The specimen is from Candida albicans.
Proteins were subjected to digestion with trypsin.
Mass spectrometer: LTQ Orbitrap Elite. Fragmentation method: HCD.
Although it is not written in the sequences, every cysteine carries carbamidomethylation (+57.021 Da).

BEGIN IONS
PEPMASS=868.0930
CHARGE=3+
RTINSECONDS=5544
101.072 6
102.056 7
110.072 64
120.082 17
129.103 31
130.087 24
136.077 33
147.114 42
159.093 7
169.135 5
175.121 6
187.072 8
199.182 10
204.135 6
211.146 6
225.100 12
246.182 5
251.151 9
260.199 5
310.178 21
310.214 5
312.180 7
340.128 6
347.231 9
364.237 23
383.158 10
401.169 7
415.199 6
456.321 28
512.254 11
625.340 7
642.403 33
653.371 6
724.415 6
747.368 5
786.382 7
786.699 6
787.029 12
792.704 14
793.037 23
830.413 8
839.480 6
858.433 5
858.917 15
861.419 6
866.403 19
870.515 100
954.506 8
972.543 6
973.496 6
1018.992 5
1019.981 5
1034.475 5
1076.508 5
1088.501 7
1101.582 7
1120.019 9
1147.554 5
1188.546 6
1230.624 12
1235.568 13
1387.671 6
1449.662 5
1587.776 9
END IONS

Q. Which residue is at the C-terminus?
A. Lysine, i.e. K.

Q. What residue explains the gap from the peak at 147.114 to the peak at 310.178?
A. It works out to 163.064, which fits tyrosine (Y) (residue mass 163.063).

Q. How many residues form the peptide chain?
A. The peptide has 21 residues.

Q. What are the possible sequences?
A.
1. ILHSDGYTQDELEEYRPFVYK (prob. 99%)

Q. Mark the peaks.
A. 147.11 [y1 +K], 310.18 [y2 +Y], 653.37 [y5 +PFV], 972.54 [y7 +YR], 1101.58 [y8 +E], 1230.62 [y9 +E], 1587.78 [y12 +DEL], 858.43 [y13^2 +Q], 1018.99 [y16^2 +GYT], 1076.51 [y17^2 +D], 1120.02 [y18^2 +S], 1188.55 [y19^2 +H], 792.70 [y19^3], 364.24 [b3 +ILH], 786.38 [b7], 129.10 [y1-H2O], 130.09 [y1-NH3], 1088.50 [b18-H2O^2], 199.18 [a2], 340.13 [int. HSD], 101.07 [imm. Q], 102.06 [imm. E], 110.07 [imm. H], 120.08 [imm. F], 136.08 [imm. Y], 793.04 [y19^3 M+1]